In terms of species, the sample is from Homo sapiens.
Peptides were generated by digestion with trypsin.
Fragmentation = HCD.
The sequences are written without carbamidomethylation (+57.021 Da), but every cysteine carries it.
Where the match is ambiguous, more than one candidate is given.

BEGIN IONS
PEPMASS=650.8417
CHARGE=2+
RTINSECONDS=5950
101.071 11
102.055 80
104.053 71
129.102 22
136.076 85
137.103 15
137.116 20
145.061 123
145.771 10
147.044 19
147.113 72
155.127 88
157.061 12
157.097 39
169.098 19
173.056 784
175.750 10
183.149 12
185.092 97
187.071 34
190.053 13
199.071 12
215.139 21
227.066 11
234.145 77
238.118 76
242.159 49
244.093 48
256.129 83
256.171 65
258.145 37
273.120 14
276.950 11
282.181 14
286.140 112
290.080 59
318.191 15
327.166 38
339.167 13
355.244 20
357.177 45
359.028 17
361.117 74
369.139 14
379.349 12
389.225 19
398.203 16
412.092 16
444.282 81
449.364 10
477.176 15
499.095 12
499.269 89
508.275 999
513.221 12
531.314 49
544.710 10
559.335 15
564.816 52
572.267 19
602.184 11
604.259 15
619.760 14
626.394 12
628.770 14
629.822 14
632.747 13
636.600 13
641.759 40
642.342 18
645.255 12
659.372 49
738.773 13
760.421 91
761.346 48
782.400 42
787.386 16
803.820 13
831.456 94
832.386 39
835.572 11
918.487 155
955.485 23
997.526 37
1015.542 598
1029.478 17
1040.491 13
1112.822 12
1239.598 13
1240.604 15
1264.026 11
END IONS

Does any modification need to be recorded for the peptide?
Yes. To be listed: carbamylation on the N-terminus.

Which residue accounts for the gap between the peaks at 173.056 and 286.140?
Gap 113.084: leucine or isoleucine (L/I), residue mass 113.084.

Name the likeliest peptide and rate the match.
[+43.0058]-EIPSATQSPISK (confidence 99%)

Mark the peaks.
101.071 is immonium Q, 102.055 is immonium E, 129.102 is y1-H2O, 145.061 is a1, 147.113 is y1, 157.097 is int PS-CO, 173.056 is b1, 185.092 is int PS, 234.145 is y2, 238.118 is int PSA-H2O, 256.129 is int PSA, 258.145 is a2, 286.140 is b2, 357.177 is int PSAT, 444.282 is y4, 499.269 is y10-H2O^2, 508.275 is y10^2, 531.314 is y5, 564.816 is y11^2, 572.267 is int PSATQS, 642.342 is y6-NH3, 659.372 is y6, 760.421 is y7, 831.456 is y8, 918.487 is y9, 997.526 is y10-H2O, 1015.542 is y10

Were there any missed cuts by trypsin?
No missed cleavages.

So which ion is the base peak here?
m/z 508.275 is due to y10^2, that is, the last 10 residues (PSATQSPISK), charge 2+.

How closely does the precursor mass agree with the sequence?
theoretical_mz=650.8408; error=+1.4 ppm.